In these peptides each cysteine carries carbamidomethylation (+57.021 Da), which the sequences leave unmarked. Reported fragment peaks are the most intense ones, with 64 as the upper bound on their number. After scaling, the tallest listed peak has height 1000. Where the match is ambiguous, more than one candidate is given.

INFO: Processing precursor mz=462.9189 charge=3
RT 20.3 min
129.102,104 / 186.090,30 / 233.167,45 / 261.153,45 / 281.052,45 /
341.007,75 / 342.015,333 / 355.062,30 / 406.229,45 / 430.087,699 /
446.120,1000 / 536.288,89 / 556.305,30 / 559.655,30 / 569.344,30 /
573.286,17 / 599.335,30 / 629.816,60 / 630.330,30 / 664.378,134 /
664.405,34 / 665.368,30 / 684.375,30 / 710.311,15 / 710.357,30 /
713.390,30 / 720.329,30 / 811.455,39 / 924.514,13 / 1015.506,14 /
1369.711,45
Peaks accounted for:
m/z 569.344: y4
m/z 684.375: y5 +D
m/z 573.286: y9^2+
m/z 629.816: y10^2+ +L
m/z 556.305: b5
m/z 129.102: y1-H2O
Top candidate: KLQGEFDKFFK
Conf.: high
Calculated mass: 1385.7343 Da
Precursor error: +0.4 ppm
Share of listed intensity explained: 8%
Bond coverage: 5 of 10
Observed mass: 1385.735 Da
Stretches of unproven order: Q3-E5, K8-K11

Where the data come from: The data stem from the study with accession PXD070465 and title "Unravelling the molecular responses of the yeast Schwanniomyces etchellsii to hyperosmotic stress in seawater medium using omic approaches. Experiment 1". Cleavage enzyme: trypsin. The spectra were recorded on TripleTOF 6600+.